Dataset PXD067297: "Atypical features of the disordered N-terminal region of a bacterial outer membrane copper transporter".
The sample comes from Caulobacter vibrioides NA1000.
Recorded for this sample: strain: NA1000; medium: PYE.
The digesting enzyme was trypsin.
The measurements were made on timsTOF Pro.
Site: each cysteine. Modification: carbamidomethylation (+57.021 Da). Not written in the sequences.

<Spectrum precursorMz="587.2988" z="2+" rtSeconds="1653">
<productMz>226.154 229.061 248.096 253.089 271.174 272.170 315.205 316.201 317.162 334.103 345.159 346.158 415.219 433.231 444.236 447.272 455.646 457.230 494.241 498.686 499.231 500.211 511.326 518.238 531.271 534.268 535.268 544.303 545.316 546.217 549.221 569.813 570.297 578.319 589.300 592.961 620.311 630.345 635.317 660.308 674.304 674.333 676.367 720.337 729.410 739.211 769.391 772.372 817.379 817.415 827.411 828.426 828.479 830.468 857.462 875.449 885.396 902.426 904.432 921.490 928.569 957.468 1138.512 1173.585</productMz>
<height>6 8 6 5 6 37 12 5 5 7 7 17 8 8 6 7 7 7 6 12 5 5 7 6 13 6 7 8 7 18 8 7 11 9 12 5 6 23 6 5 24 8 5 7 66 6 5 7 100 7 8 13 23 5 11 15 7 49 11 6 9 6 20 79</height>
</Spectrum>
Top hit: VEKPGEFDPR
P(correct): 65%
What each peak is:
272.17  y2
534.27  y4
546.22  internal PGEFD
720.34  y6
769.39  b7-H2O
817.38  y7
885.40  b8-NH3
902.43  b8
1173.59  precursor